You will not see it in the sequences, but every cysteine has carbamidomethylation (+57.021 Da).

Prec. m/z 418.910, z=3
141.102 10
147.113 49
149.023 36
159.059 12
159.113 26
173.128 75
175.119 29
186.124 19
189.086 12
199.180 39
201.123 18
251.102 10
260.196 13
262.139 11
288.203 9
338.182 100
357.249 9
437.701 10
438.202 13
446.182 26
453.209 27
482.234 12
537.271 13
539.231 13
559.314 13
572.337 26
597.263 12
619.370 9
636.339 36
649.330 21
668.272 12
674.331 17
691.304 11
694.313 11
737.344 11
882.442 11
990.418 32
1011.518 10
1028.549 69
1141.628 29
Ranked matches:
1. LINNARPLTDK | 0.90
Formula: C54H95N17O17; Cleavages seen: 4 of 10; Taxon: Caenorhabditis elegans; Neutral mass: 1253.708 Da; Order not shown by the fragments: N3-T9
Peak assignments: y1 (147.113); a2 (199.180); y2 (262.139); y9-NH3 (1011.518); y9 (1028.549); y10 (1141.628)

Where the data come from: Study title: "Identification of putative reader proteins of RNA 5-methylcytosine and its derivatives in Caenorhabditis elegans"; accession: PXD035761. Sample from Caenorhabditis elegans. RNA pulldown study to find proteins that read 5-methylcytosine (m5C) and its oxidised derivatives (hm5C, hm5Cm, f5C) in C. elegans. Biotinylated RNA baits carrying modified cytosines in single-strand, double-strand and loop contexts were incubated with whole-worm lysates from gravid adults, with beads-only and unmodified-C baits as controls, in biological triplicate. The sample: material: whole worm lysate, RNA bait pulldown; time: gravid adult; medium: NGM plates with E. coli HB101. The enzyme used for digestion was trypsin. Instrument: Q Exactive. Fragment peaks have been charge-reduced to 1+ wherever their charge could be determined.